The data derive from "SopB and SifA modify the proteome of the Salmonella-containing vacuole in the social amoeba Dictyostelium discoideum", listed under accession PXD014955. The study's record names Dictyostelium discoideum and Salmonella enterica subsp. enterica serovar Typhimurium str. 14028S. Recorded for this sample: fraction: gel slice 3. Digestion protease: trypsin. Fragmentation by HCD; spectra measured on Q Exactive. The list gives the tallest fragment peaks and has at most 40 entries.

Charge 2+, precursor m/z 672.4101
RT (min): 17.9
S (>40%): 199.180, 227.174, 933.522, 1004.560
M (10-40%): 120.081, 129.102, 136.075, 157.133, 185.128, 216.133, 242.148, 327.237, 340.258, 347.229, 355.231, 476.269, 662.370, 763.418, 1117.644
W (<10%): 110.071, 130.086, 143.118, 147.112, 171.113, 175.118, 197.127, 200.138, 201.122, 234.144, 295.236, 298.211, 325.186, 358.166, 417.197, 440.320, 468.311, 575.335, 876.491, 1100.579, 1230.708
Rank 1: LLLAGITSVELSK (prob. 0.99)
Mods: none | Precursor mass error: -1.1 ppm | Intensity explained: 87% | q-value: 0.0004 | Source protein: Myosin ID heavy chain (myoD, P34109) | Taxon: Dictyostelium discoideum | Order not shown by the fragments: none
Peak annotations: y1-H2O at 129.102 | y1-NH3 at 130.086 | int. GI-CO at 143.118 | y1 at 147.112 | int. LA-CO at 157.133 | int. GI at 171.113 | int. LA at 185.128 | a2 at 199.180 | int. LS at 201.122 | y2-H2O at 216.133 | b2 at 227.174 | y2 at 234.144 | int. LAG at 242.148 | int. LLA at 298.211 | b3 at 340.258 | y3 at 347.229 | int. LLAG at 355.231 | int. TSVE at 417.197 | a5 at 440.320 | b5 at 468.311 | y4 at 476.269 | y5 at 575.335 | y6 at 662.370 | y7 at 763.418 | y8 at 876.491 | y9 at 933.522 | y10 at 1004.560 | y11 at 1117.644